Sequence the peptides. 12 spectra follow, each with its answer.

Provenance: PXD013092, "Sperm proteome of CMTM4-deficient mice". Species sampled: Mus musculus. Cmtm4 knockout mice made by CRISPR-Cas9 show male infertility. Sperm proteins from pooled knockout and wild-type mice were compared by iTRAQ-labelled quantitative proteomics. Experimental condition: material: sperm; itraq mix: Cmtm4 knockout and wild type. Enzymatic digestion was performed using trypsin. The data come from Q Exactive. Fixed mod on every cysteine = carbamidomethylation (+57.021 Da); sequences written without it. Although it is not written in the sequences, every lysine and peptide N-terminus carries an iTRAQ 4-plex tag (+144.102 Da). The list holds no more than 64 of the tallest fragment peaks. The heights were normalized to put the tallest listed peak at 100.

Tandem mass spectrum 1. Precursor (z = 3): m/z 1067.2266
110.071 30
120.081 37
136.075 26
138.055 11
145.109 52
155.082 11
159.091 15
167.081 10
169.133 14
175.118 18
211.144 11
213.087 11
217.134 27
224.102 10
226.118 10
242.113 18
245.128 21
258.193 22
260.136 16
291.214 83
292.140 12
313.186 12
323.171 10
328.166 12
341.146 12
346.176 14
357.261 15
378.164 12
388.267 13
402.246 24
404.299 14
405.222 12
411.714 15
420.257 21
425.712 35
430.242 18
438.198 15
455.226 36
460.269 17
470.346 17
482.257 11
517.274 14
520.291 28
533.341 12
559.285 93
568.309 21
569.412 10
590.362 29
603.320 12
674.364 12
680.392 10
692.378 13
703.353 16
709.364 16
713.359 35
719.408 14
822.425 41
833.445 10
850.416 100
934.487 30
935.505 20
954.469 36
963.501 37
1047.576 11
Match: DGIEPGHIPGSVNIPFTEFLTNEGLEK as its M+1 isotope 99%
Identified fragments: 291.214 (y1); 420.257 (y2); 533.341 (y3); 590.362 (y4); 719.408 (y5); 833.445 (y6); 934.487 (y7); 1047.576 (y8); 260.136 (b1); 430.242 (b3); 559.285 (b4); 713.359 (b6); 850.416 (b7); 425.712 (b7++); 963.501 (b8); 482.257 (b8++); 709.364 (b13++); 402.246 (a3); 822.425 (a7); 935.505 (a8); 155.082 (PG internal); 211.144 (IP internal); 217.134 (PF-CO internal); 224.102 (PGS-H2O internal); 242.113 (PGS internal); 245.128 (PF internal); 292.140 (PGH internal); 328.166 (PFT-H2O internal); 346.176 (PFT internal); 378.164 (FTE internal); 405.222 (PGHI internal); 455.226 (PGSVN internal); 568.309 (PGSVNI internal); 110.071 (H immonium); 120.081 (F immonium); 145.109 (whole tag)

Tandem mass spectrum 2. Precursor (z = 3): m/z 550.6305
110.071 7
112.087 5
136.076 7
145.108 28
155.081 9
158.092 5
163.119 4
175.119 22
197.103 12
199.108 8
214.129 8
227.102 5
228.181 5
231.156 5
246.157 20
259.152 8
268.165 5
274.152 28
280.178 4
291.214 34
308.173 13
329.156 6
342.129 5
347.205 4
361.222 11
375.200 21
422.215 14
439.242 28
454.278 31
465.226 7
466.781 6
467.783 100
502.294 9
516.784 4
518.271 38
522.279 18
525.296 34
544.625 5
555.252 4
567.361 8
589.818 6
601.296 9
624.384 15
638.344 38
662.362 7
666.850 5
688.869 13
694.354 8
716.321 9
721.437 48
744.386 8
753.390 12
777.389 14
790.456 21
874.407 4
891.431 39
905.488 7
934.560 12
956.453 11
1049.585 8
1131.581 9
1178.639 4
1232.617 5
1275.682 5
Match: ETPEN(deam)GRPGIYK 99%
Identified fragments: 291.214 (y1); 454.278 (y2); 567.361 (y3); 624.384 (y4); 721.437 (y5); 361.222 (y5++); 934.560 (y7); 467.783 (y7++); 1049.585 (y8); 525.296 (y8++); 1178.639 (y9); 589.818 (y9++); 1275.682 (y10); 638.344 (y10++); 688.869 (y11++); 274.152 (b1); 375.200 (b2); 601.296 (b4); 716.321 (b5); 465.226 (b7++); 516.784 (y8-NH3++); 246.157 (a1); 347.205 (a2); 544.625 (prec-H2O+++); 155.081 (PG internal); 199.108 (TP internal); 214.129 (GR internal); 227.102 (PE internal); 268.165 (PGI internal); 329.156 (N(deam)GR internal); 342.129 (PEN(deam) internal); 555.252 (PEN(deam)GR internal); 112.087 (R-NH3 immonium); 136.076 (Y immonium); 145.108 (whole tag)

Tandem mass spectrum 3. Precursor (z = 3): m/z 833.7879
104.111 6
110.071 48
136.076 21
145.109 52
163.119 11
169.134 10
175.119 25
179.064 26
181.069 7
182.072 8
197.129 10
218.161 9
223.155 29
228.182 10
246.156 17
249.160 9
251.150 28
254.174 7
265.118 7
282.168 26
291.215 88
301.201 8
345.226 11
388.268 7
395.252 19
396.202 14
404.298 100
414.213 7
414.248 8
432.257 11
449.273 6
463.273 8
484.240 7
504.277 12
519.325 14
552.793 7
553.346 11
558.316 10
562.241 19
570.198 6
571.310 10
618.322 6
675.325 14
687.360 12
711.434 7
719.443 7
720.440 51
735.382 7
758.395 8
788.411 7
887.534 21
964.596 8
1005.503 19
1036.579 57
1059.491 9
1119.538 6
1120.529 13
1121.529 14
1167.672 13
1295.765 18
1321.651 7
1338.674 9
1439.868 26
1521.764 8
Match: HLYEAGEDPVLSRPATVDLK as its M+1 isotope 99%
Identified fragments: 291.215 (y1); 404.298 (y2); 519.325 (y3); 719.443 (y5); 887.534 (y7); 1439.868 (y12); 720.440 (y12++); 282.168 (b1); 395.252 (b2); 558.316 (b3); 687.360 (b4); 758.395 (b5); 1059.491 (b8); 711.434 (y12-H2O++); 254.174 (a1); 169.134 (PV-CO internal); 197.129 (PV internal); 484.240 (PATVD internal); 553.346 (PVLSR internal); 110.071 (H immonium); 136.076 (Y immonium); 145.109 (whole tag)

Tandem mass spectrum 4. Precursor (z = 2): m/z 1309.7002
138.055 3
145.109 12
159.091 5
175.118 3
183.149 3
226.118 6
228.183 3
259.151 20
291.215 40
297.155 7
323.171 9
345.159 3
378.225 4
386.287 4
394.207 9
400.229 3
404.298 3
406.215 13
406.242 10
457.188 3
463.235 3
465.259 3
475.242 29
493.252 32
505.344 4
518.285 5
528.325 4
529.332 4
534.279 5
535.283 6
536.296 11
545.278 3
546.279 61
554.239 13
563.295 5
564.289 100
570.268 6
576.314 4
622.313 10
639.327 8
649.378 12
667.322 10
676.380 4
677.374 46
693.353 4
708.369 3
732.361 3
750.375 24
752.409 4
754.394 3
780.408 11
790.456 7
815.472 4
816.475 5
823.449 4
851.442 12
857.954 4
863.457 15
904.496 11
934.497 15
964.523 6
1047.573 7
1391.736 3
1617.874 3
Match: NFSAIINPPQACILAIGASEDK as its M+1 isotope 98%
Identified fragments: 291.215 (y1); 406.242 (y2); 535.283 (y3); 622.313 (y4); 693.353 (y5); 750.375 (y6); 863.457 (y7); 934.497 (y8); 1047.573 (y9); 1391.736 (y12); 259.151 (b1); 406.215 (b2); 493.252 (b3); 564.289 (b4); 677.374 (b5); 790.456 (b6); 904.496 (b7); 732.361 (y6-H2O); 475.242 (b3-H2O); 546.279 (b4-H2O); 378.225 (a2); 465.259 (a3); 536.296 (a4); 649.378 (a5); 226.118 (PQ internal); 297.155 (PQA internal); 323.171 (PPQ internal); 345.159 (ACI internal); 394.207 (PPQA internal); 457.188 (PQAC internal); 554.239 (PPQAC internal); 570.268 (PQACI internal); 667.322 (PPQACI internal); 145.109 (whole tag)

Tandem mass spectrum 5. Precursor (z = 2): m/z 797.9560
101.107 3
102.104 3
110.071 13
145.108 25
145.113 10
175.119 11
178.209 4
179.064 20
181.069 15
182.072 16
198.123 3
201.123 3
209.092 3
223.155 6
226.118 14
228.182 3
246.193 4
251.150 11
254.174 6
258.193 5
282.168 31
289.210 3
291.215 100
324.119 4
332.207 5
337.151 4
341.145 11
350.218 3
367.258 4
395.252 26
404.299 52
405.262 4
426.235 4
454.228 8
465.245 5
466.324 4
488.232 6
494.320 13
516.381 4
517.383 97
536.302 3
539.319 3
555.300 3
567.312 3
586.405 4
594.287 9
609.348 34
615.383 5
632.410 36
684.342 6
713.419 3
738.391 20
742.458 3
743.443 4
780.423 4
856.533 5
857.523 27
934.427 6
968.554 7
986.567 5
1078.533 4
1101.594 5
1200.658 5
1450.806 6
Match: HLVDEPQN(deam)LIK 99%
Identified fragments: 291.215 (y1); 404.299 (y2); 517.383 (y3); 632.410 (y4); 857.523 (y6); 986.567 (y7); 1101.594 (y8); 1200.658 (y9); 282.168 (b1); 395.252 (b2); 494.320 (b3); 609.348 (b4); 738.391 (b5); 1078.533 (b8); 615.383 (y4-NH3); 743.443 (y5-NH3); 968.554 (y7-H2O); 254.174 (a1); 367.258 (a2); 466.324 (a3); 198.123 (PQ-CO internal); 226.118 (PQ internal); 341.145 (PQN(deam) internal); 454.228 (PQN(deam)L internal); 567.312 (PQN(deam)LI internal); 110.071 (H immonium); 145.108 (whole tag)

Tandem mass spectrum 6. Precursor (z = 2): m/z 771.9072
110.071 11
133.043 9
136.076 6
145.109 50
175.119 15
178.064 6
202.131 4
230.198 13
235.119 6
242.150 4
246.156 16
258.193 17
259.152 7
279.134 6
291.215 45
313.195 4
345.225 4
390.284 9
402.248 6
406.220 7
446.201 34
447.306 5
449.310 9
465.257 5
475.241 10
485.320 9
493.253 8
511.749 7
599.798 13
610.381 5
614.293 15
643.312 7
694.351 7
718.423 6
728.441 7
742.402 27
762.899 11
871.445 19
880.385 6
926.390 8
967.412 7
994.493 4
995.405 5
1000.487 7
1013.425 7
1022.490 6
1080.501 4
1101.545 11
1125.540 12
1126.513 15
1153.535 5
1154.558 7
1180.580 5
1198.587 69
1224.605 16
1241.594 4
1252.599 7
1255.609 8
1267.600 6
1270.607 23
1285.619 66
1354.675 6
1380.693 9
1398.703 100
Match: LSPTEEAQMVK with a sodium ion in place of a proton (+21.982 Da); the site is not settled 90%
Identified fragments: 291.215 (y1); 390.284 (y2); 1000.487 (y7); 1101.545 (y8); 1198.587 (y9); 599.798 (y9++); 1285.619 (y10); 643.312 (y10++); 258.193 (b1); 345.225 (b2); 694.351 (b5); 1022.490 (b8); 1153.535 (b9); 1252.599 (b10); 1180.580 (y9-H2O); 1267.600 (y10-H2O); 230.198 (a1); 994.493 (a8); 1125.540 (a9); 1224.605 (a10); 762.899 (prec-H2O++); 145.109 (whole tag)

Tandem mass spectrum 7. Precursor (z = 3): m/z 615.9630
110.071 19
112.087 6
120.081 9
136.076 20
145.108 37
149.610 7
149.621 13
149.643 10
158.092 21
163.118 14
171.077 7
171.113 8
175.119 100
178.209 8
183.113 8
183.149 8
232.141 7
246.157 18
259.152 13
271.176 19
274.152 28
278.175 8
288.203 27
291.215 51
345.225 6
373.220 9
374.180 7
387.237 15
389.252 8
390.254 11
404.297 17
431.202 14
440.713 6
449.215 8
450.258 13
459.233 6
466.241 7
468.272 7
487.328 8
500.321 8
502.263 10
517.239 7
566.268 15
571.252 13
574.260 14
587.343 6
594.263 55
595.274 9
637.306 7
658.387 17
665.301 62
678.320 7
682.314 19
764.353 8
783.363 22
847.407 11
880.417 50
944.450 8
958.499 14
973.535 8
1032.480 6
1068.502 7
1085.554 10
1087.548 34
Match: NN(deam)GYAISTPTSEQYR 98%
Identified fragments: 175.119 (y1); 466.241 (y3); 682.314 (y5); 783.363 (y6); 880.417 (y7); 440.713 (y7++); 1068.502 (y9); 259.152 (b1); 374.180 (b2); 431.202 (b3); 594.263 (b4); 665.301 (b5); 158.092 (y1-NH3); 449.215 (y3-NH3); 847.407 (b7-H2O); 566.268 (a4); 637.306 (a5); 112.087 (R-NH3 immonium); 136.076 (Y immonium); 145.108 (whole tag)

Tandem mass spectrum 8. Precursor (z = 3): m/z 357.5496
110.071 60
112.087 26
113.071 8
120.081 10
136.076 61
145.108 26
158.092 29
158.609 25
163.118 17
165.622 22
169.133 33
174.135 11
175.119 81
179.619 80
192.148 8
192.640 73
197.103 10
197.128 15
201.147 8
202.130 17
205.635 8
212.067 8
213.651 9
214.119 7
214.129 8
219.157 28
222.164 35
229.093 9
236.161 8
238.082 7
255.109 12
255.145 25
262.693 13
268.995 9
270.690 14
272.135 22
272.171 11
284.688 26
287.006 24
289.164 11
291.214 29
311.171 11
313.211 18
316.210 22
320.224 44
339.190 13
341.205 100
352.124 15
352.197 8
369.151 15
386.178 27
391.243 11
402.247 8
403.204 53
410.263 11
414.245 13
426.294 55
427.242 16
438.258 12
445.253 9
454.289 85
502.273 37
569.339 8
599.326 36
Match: GRIPVNNR as its M+1 isotope 99%
Identified fragments: 175.119 (y1); 289.164 (y2); 403.204 (y3); 502.273 (y4); 599.326 (y5); 202.130 (b1); 179.619 (b2++); 236.161 (b3++); 284.688 (b4++); 391.243 (b6++); 158.092 (y1-NH3); 272.135 (y2-NH3); 386.178 (y3-NH3); 341.205 (b2-NH3); 454.289 (b3-NH3); 174.135 (a1); 169.133 (PV-CO internal); 197.128 (PV internal); 214.119 (VN internal); 229.093 (NN internal); 311.171 (PVN internal); 112.087 (R-NH3 immonium); 145.108 (whole tag)

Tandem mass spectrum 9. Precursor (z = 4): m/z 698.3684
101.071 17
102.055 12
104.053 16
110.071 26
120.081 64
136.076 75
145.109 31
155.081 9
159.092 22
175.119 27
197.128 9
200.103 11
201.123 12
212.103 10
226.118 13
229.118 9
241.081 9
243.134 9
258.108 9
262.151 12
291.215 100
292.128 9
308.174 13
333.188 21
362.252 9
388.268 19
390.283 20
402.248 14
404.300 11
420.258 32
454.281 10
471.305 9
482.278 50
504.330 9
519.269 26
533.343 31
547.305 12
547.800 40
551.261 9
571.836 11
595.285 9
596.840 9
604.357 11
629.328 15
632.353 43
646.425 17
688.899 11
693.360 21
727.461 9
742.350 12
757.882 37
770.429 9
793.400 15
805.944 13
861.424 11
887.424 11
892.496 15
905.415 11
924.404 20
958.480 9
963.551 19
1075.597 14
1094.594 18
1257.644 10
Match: KAEAFQMYQEAAQLDMLLEK as its M+1 isotope 95%
Identified fragments: 291.215 (y1); 420.258 (y2); 533.343 (y3); 646.425 (y4); 892.496 (y6); 963.551 (b6); 482.278 (b6++); 1094.594 (b7); 547.800 (b7++); 1257.644 (b8); 629.328 (b8++); 693.360 (b9++); 757.882 (b10++); 793.400 (b11++); 402.248 (y2-H2O); 200.103 (AQ internal); 201.123 (LD-CO internal); 229.118 (LD internal); 243.134 (LE internal); 258.108 (QE internal); 292.128 (YQ internal); 101.071 (Q immonium); 102.055 (E immonium); 104.053 (M immonium); 120.081 (F immonium); 136.076 (Y immonium); 145.109 (whole tag)

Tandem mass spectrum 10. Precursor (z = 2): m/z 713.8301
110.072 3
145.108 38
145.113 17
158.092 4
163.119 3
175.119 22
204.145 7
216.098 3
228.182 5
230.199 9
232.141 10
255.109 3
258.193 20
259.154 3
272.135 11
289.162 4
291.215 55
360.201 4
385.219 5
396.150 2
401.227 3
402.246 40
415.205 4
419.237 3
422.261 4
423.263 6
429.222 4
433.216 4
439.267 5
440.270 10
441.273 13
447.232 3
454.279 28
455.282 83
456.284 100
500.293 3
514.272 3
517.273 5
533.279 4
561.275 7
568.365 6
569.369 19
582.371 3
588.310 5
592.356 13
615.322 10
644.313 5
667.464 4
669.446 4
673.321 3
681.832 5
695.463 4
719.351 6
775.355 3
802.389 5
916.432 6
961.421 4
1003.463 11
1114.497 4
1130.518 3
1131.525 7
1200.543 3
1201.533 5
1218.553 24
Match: SQSNM(ox)MADINR 98%
Identified fragments: 175.119 (y1); 289.162 (y2); 402.246 (y3); 517.273 (y4); 588.310 (y5); 719.351 (y6); 232.141 (b1); 360.201 (b2); 447.232 (b3); 561.275 (b4); 158.092 (y1-NH3); 272.135 (y2-NH3); 385.219 (y3-NH3); 802.389 (y7-CH4SO); 916.432 (y8-CH4SO); 1003.463 (y9-CH4SO); 1131.525 (y10-CH4SO); 429.222 (b3-H2O); 644.313 (b5-CH4SO); 775.355 (b6-CH4SO); 961.421 (b8-CH4SO); 204.145 (a1); 419.237 (a3); 533.279 (a4); 681.832 (prec-CH4SO++); 145.108 (whole tag)

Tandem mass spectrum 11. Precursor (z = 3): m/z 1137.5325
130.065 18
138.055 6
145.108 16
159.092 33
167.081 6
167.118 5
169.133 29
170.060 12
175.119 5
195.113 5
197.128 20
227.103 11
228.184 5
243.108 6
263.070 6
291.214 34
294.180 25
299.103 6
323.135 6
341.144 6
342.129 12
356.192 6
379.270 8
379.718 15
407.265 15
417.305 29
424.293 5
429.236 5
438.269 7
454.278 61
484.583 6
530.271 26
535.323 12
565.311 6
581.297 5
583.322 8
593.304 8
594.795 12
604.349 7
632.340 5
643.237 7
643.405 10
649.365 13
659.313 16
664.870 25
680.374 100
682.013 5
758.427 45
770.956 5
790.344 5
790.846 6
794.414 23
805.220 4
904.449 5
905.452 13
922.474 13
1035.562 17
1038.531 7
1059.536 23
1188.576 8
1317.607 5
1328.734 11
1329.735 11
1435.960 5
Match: KPEDWDEEM(ox)DGEWEPPVIQNPEYK as its M+2 isotope 98%
Identified fragments: 291.214 (y1); 454.278 (y2); 583.322 (y3); 680.374 (y4); 794.414 (y5); 922.474 (y6); 1035.562 (y7); 1328.734 (y10); 664.870 (y10++); 417.305 (b1); 643.405 (b3); 758.427 (b4); 379.718 (b4++); 1059.536 (b6); 530.271 (b6++); 1188.576 (b7); 594.795 (b7++); 659.313 (b8++); 790.344 (b10++); 565.311 (y3-H2O); 905.452 (y6-NH3); 167.118 (PP-CO internal); 169.133 (PV-CO internal); 195.113 (PP internal); 197.128 (PV internal); 227.103 (PE internal); 243.108 (QN internal); 263.070 (M(ox)D internal); 294.180 (PPV internal); 323.135 (NPE-H2O internal); 341.144 (NPE internal); 342.129 (PED internal); 356.192 (IQN internal); 407.265 (PPVI internal); 438.269 (PVIQ internal); 535.323 (PPVIQ internal); 643.237 (PEDWD internal); 649.365 (PPVIQN internal); 159.092 (W immonium); 145.108 (whole tag); 790.846 (b10++ iso1); 1329.735 (y10 iso1)

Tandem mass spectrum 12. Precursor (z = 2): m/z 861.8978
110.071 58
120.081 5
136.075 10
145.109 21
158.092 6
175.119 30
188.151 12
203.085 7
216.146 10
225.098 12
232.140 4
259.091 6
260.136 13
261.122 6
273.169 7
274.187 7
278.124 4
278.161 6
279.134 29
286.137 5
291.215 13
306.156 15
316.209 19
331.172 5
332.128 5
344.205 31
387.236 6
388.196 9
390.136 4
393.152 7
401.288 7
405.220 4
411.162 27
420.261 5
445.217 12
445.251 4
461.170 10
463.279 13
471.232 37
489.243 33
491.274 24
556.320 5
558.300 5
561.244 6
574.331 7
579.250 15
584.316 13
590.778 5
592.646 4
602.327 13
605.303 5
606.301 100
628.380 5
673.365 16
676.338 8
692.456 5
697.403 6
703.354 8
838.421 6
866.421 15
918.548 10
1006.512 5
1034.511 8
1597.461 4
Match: AGAFDPYPAHSADPY 99%
Identified fragments: 279.134 (y2); 216.146 (b1); 273.169 (b2); 344.205 (b3); 491.274 (b4); 606.301 (b5); 703.354 (b6); 866.421 (b7); 1034.511 (b9); 261.122 (y2-H2O); 188.151 (a1); 316.209 (a3); 463.279 (a4); 838.421 (a7); 1006.512 (a9); 225.098 (HS internal); 306.156 (PAH internal); 411.162 (HSAD internal); 579.250 (PAHSAD internal); 110.071 (H immonium); 120.081 (F immonium); 136.075 (Y immonium); 145.109 (whole tag)